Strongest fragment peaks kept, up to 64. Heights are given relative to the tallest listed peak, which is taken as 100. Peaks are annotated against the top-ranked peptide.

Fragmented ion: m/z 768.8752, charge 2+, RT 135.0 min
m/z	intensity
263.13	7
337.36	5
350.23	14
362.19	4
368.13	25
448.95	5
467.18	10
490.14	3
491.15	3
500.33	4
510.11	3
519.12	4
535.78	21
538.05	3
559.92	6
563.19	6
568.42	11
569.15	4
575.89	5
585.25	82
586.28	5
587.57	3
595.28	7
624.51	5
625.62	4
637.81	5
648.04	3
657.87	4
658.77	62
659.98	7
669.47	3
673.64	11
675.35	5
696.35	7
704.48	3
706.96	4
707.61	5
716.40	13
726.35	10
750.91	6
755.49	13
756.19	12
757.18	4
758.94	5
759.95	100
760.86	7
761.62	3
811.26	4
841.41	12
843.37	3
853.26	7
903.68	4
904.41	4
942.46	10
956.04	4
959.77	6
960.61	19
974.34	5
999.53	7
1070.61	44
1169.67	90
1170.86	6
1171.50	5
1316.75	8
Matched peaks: 368.13 y3; 467.18 y4; 595.28 y6; 696.35 y7; 811.26 y8; 974.34 y9; 726.35 b4; 841.41 b5; 942.46 b6; 999.53 b7; 1070.61 b8; 1169.67 b9; 1316.75 b10; 350.23 y3-H2O; 759.95 prec-H2O(2+); 1170.86 b9 M+1
What it could be:
- (tmt)-GYLYDTGAVFDS (99%)
Share of listed intensity explained: 46%
Bond coverage: 8 of 11
Organism: Paratrimastix pyriformis
Stretches of unproven order: G1-L3, D11-S12

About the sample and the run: Organism(s): Paratrimastix pyriformis. Sample conditions: material: cells; tmt channels: differential centrifugation subcellular fractions (LOPIT). The peptides come from proteins digested with trypsin. Instrument used: Orbitrap Fusion. Fragmentation used: CID. MS2 resolution: low (0.5 m/z tolerance).